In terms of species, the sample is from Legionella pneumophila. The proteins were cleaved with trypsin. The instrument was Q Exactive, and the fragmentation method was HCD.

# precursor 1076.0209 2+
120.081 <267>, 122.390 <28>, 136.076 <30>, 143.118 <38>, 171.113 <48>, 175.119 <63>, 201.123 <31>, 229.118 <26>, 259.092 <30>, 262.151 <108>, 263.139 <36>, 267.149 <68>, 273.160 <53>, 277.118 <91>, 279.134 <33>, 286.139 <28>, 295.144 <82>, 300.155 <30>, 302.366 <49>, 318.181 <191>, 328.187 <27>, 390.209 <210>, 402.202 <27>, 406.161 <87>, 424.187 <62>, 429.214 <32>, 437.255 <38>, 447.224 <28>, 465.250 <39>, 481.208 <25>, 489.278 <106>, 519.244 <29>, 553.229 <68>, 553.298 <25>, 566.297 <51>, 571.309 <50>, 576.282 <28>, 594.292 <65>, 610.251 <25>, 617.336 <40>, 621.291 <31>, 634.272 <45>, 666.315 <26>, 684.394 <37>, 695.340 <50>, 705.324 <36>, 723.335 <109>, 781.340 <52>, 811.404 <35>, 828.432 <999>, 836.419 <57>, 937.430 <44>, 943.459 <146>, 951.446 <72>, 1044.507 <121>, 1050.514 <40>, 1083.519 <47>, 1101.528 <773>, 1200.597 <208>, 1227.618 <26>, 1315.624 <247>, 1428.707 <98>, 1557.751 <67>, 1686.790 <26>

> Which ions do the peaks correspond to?
y1 175.12; y2 262.15; y3 390.21; y4 489.28; y5 617.34; y7 828.43; y8 943.46; y9 1044.51; y10 1101.53; y11 1200.60; y12 1315.62; y13 1428.71; y14 1557.75; y15 1686.79; b2 171.11; b3 318.18; b4 465.25; b5 594.29; b6 723.34; b7 836.42; b8 951.45; b9 1050.51; y7-17 811.40; y10-18 1083.52; b5-18 576.28; b6-18 705.32; a2 143.12; a4 437.26; a5 566.30; a6 695.34; int(LD-28) 201.12; int(LD) 229.12; int(EE) 259.09; int(FF-28) 267.15; int(FE) 277.12; int(FF) 295.14; int(LDV) 328.19; int(FEE) 406.16; int(FFE) 424.19; int(FEEL) 519.24; int(FFEE) 553.23; F immonium 120.08

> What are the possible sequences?
1. GIFFEELDVGTDPNQVQSR (0.99)